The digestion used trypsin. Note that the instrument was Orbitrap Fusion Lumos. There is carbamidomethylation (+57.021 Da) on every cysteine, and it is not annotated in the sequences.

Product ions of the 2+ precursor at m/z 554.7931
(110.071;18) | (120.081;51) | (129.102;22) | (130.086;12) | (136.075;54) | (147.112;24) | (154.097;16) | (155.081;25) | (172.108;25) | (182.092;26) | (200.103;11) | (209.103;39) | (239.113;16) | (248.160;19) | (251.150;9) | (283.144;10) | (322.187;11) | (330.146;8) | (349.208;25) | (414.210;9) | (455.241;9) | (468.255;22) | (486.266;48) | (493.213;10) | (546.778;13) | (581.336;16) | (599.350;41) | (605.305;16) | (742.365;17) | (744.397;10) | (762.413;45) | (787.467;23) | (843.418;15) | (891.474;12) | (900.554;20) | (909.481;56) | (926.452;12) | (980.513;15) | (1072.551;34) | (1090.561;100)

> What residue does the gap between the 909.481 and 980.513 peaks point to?
The gap comes to 71.032. The residue that fits is alanine (A), residue mass 71.037.

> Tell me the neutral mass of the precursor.
1107.572 Da, which is the difference m/z − 1.00728 multiplied by 2.

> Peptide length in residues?
9 residues.

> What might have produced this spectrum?
- QAFYLHTTK [confident]

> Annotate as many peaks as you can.
mz,ion
110.071,immonium H
120.081,immonium F
129.102,y1-18
130.086,y1-17
136.075,immonium Y
147.112,y1
172.108,a2
182.092,b2-18
200.103,b2
239.113,HT internal
248.160,y2
251.150,LH internal
330.146,b3-17
349.208,y3
414.210,YLH internal
455.241,y7^2+
468.255,y4-18
486.266,y4
581.336,y5-18
599.350,y5
605.305,b5-18
742.365,b6-18
744.397,y6-18
762.413,y6
843.418,b7-18
891.474,y7-18
909.481,y7
980.513,y8

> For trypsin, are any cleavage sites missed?
Zero missed sites.